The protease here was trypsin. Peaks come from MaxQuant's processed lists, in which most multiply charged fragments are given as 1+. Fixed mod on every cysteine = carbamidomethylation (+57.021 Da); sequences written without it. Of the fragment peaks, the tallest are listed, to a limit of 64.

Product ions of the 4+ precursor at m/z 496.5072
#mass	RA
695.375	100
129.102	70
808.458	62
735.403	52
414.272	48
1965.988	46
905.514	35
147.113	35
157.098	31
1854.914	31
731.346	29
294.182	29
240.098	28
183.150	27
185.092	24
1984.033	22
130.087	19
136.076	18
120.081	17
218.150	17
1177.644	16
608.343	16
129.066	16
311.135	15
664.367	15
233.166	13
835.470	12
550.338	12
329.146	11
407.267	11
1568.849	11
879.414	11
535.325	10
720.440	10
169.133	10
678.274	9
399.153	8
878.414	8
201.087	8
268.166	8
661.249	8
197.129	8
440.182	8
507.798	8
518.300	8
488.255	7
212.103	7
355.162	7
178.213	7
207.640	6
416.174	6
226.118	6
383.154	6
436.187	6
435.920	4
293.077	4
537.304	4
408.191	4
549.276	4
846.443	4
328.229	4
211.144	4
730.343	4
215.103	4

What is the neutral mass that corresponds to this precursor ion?
The m/z less the proton mass (1.00728), all multiplied by 4, is 1982.000 Da.

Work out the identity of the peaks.
147.113 y(1)+ +K; 218.150 y(2)+ +A; 414.272 y(4)+ +PV; 207.640 y(4)++; 328.229 y(6)++ +LK; 507.798 y(9)++ +TEE; 1177.644 y(10)+ +Y; 435.920 y(11)+++ +K; 1854.914 y(16)+; 416.174 b(4)+; 678.274 b(6)+ +FD; 129.102 y(1)-H2O+; 130.087 y(1)-NH3+; 226.118 b(2)-H2O+; 399.153 b(4)-NH3+; 661.249 b(6)-NH3+; 268.166 int PVA; 120.081 immonium F; 136.076 immonium Y

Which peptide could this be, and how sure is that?
KN[+0.9840]GDFDKYTEELKPVAK
Confidence: 90%

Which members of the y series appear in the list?
y1, y2, y4, y6, y9, y10, y11 and y16.

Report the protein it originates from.
Protein disulfide-isomerase (SFRICE_018487, A0A2H1VU96, Spodoptera frugiperda), residues 262 to 278; the same sequence is also encoded elsewhere (other genes: 2).

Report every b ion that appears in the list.
b4 and b6.